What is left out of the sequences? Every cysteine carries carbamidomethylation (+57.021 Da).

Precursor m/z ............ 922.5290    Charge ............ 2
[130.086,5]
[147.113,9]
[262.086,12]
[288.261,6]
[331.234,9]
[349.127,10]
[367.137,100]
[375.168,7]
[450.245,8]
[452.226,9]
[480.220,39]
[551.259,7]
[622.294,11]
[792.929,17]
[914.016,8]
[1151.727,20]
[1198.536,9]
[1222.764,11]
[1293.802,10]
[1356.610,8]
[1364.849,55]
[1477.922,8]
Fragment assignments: 367.14 is b3+ | 1364.85 is y14+ | 480.22 is b4+ | 1151.73 is y11+ | 792.93 is b16++ | 622.29 is b6+ | 1222.76 is y12+ | 1293.80 is y13+ | 349.13 is b3-H2O+ | 147.11 is y1+ | 452.23 is a4+ | 331.23 is y3+ | 1477.92 is y15+ | 914.02 is p-NH3++ | 551.26 is b5+ | 130.09 is y1-NH3+
Candidate peptides:
#1 DNHIAAAGGIRPVLQAIK 0.90
Mods: none
Theoretical neutral mass: 1843.0428 Da
Mass error: +0.3 ppm
Explained intensity: 87%
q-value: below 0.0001
Protein match: Probable nicotinate-nucleotide pyrophosphorylase [carboxylating] (Pden_4430, A1BAF0)
Order not fixed by the main ion series: D1-H3, G8-Q15

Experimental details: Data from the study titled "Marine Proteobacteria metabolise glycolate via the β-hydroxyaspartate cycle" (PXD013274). Sample species: Paracoccus denitrificans PD1222. The study asks how marine Proteobacteria assimilate glyoxylate derived from glycolate, and proposes the β-hydroxyaspartate cycle. The proteome of Paracoccus denitrificans grown on glycolate was compared with growth on succinate, with four replicate cultures per carbon source. enzyme=trypsin. Spectra were acquired on Q Exactive.